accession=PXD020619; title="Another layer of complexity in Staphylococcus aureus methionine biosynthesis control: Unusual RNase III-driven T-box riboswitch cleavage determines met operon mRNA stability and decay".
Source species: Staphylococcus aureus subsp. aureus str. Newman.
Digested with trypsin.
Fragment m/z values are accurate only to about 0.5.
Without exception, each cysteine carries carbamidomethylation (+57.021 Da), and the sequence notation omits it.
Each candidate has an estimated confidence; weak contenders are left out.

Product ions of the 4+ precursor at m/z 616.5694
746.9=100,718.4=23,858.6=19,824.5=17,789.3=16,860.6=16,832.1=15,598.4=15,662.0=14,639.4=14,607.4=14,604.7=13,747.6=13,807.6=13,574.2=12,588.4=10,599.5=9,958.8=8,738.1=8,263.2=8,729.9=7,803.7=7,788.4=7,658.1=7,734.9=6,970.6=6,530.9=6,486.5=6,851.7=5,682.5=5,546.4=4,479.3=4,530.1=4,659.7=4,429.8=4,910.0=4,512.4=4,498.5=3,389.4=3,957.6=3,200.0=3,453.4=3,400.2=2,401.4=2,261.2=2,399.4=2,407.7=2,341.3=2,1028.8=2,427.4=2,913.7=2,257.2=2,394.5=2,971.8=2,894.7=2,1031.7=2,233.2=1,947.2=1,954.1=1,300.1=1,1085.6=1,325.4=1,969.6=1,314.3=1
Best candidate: FLSSLPVGGIGLDFVHDN[Deamidated]GYNLK (70%); FLSSLPVGGIGLDFVHDNGYN[Deamidated]LK (15%); FLSSLPVGGLGLDFVHDNGYN[Deamidated]LK (15%)
From protein: 5-methyltetrahydropteroyltriglutamate--homocysteine methyltransferase (metE, A6QE38); Residues: 246-268
Annotated peaks (first sequence):
y7+: 824.5
y9++: 530.9
y10++: 604.7
y11++: 662.0
y12++: 718.4
y13++: 746.9
y14++: 803.7
y15++: 832.1
y16++: 860.6
y16+++: 574.2
y17++: 910.0
y18++: 958.8
y18+++: 639.4
b2+: 261.2
b9+: 858.6
y13-H2O++: 738.1